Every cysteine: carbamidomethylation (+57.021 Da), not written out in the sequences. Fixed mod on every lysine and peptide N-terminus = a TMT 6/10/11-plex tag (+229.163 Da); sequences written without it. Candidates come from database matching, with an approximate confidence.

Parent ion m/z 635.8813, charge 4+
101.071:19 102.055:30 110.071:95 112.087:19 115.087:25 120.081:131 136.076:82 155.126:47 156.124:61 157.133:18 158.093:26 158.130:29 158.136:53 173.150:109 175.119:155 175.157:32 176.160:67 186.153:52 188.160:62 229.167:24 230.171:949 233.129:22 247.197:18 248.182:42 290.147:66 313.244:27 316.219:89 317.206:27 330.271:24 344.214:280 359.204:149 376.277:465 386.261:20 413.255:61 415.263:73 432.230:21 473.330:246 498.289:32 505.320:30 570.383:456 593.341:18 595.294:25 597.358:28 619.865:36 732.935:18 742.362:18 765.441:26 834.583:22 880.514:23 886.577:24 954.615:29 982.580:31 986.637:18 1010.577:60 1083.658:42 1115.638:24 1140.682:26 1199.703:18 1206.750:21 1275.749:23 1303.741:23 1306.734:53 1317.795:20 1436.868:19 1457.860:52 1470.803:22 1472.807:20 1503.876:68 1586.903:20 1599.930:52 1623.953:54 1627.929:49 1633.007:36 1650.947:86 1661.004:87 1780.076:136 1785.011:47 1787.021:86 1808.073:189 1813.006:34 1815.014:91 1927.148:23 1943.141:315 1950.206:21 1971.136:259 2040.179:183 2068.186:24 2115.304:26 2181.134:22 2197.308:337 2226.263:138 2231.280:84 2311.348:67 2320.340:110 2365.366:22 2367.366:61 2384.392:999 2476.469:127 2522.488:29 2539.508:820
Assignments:
m/z 376.277: y1+ +K
m/z 473.330: y2+ +P
m/z 570.383: y3+ +P
m/z 880.514: y5+ +FY
m/z 1457.860: y8+ +GYK
m/z 1586.903: y9+ +E
m/z 2197.308: y13+
m/z 344.214: b1+ +N
m/z 498.289: b3+ +PG
m/z 597.358: b4+ +V
m/z 954.615: b5+ +K
m/z 1083.658: b6+ +E
m/z 1140.682: b7+ +G
m/z 1303.741: b8+ +Y
m/z 1661.004: b9+ +K
m/z 1808.073: b10+ +F
m/z 1971.136: b11+ +Y
m/z 2068.186: b12+ +P
m/z 1927.148: y10-NH3+
m/z 316.219: a1+
m/z 1275.749: a8+
m/z 1633.007: a9+
m/z 1780.076: a10+
m/z 1943.141: a11+
m/z 102.055: imm E
m/z 120.081: imm F
m/z 136.076: imm Y
m/z 230.171: intact tag
Putative IDs:
#1 NPGVKEGYKFYPPK - very high, 99%
Monoisotopic mass: 2539.4974 Da | Precursor error: -0.5 ppm | Intensity explained: 46% | Bond coverage: 12 of 13 | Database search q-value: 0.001 | Protein's organism: Homo sapiens | Measured neutral mass: 2539.496 Da | Stretches of unproven order: P2-G3

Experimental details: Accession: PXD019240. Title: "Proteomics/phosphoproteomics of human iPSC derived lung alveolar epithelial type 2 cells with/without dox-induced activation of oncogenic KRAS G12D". Sample source (organism): Homo sapiens. Recorded for this sample: strain: iPSC line with NKX2-1 GFP and SFTPC tdTomato reporters; material: iPSC-derived alveolar epithelial type 2 cells; genotype: doxycycline-inducible KRAS G12D in AAVS1; extract: whole proteome; tmt mix: doxycycline vs vehicle. The digest was prepared with trypsin. Analysis was carried out on Q Exactive HF-X. Charge deconvolution was applied to those fragments whose charge was readable.